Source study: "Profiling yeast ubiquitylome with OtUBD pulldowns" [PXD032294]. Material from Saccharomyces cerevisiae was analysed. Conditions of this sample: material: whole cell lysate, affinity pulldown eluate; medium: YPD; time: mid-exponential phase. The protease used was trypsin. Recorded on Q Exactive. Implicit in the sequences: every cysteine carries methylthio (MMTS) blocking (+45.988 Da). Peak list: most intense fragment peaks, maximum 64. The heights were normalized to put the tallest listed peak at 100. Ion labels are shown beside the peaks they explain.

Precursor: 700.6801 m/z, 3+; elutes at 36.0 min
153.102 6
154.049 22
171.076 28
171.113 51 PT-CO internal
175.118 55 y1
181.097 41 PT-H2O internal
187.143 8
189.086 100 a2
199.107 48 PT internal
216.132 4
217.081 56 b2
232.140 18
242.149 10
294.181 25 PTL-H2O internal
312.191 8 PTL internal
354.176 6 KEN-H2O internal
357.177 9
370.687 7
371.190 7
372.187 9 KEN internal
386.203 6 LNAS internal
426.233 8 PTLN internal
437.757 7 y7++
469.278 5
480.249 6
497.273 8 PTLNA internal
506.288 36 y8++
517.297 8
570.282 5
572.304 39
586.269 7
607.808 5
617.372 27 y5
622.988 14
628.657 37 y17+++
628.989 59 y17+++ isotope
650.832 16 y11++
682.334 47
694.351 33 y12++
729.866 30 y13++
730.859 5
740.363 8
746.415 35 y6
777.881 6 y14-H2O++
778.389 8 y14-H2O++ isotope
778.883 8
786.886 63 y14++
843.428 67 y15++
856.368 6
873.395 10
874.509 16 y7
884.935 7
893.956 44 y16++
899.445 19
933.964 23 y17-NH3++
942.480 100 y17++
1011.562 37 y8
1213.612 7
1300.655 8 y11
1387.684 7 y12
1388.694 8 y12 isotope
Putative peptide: SEPTLNASSSDHKENSLKR [secure]
Matched intensity: 77%
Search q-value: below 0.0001
Protein: Transcriptional activator of sulfur metabolism MET4 (MET4, P32389)
Position in protein: 528-546
Taxon: Saccharomyces cerevisiae
Observed mass: 2099.018 Da